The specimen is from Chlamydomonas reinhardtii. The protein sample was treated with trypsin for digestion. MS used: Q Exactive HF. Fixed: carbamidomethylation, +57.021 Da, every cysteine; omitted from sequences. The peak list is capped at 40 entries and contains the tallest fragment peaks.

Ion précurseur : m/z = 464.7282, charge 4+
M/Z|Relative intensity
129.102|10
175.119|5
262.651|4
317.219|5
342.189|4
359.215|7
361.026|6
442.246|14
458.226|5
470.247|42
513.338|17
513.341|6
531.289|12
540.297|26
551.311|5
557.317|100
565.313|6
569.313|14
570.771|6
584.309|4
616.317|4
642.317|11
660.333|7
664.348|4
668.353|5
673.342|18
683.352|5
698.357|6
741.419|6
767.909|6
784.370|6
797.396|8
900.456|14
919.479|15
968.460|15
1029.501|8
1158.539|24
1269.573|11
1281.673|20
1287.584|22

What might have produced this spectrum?
GRQQVEEEVEDPRER
ID confidence: high

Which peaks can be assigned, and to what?
175.119,y1
557.317,y4
900.456,y7
1029.501,y8
1158.539,y9
1287.584,y10
342.189,b3
470.247,b4
569.313,b5
698.357,b6
570.771,y9-H2O²⁺
1269.573,y10-H2O
551.311,b5-H2O

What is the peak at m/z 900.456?
Peak m/z 900.456 -> y7: the last 7 residues (VEDPRER), charge 1+.